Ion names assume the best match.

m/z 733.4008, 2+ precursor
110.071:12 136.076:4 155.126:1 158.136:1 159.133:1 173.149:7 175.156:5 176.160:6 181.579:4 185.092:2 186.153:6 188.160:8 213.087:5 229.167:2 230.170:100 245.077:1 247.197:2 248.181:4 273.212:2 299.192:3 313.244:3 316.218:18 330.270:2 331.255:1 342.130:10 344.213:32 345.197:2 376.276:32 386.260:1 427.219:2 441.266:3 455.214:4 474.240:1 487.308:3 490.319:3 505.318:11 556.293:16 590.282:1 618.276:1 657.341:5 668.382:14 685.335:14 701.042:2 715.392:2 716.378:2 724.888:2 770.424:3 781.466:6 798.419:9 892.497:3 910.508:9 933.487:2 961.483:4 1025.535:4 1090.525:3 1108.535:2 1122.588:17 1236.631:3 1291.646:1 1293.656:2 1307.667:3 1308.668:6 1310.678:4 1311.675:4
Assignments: 136.076 = imm(Y) | 185.092 = internal-PD-CO | 213.087 = internal-PD | 230.170 = cleaved tag | 245.077 = internal-DE | 316.218 = a1+ | 342.130 = internal-PDE | 344.213 = b1+ | 376.276 = y1+ | 441.266 = b2+ | 455.214 = internal-PDEL | 487.308 = y2-H2O+ | 505.318 = y2+ | 556.293 = b3+ | 618.276 = internal-PDELY | 657.341 = a4+ | 668.382 = y3+ | 685.335 = b4+ | 724.888 = p-NH3++ | 770.424 = a5+ | 781.466 = y4+ | 798.419 = b5+ | 892.497 = y5-H2O+ | 910.508 = y5+ | 933.487 = a6+ | 961.483 = b6+ | 1025.535 = y6+ | 1090.525 = b7+ | 1122.588 = y7+
Peptide: [TMT6plex]-NPDELYEK[TMT6plex]
Conf.: 0.99
PTMs: a TMT 6/10/11-plex tag on the N-terminus and a TMT 6/10/11-plex tag on K8; Chemical formula: C60[13C]8H106N12[15N]2O21; Precursor mass error: +0.3 ppm; Intensity explained: 75%; Cleavages seen: 7 of 7; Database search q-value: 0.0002; Measured neutral mass: 1464.787 Da

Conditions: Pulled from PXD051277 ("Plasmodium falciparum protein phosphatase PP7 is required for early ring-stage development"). Sample source (organism): Plasmodium falciparum 3D7. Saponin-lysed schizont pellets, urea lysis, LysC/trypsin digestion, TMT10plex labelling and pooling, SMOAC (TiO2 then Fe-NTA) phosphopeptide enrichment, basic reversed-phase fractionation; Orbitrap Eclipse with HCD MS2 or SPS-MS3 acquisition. Recorded for this sample: strain: 3D7 DiCre PP7-HA:loxP; material: schizonts (saponin-lysed parasite pellet); medium: RPMI 1640 with Albumax II in human erythrocytes; extract: SMOAC phosphopeptide enrichment, basic reversed-phase fractionation; tmt channels: vehicle (DMSO) vs rapamycin-induced PP7 disruption, 5 each; fraction: fraction 4. For digestion, trypsin was used. Fragmentation: HCD; instrument: Orbitrap Eclipse.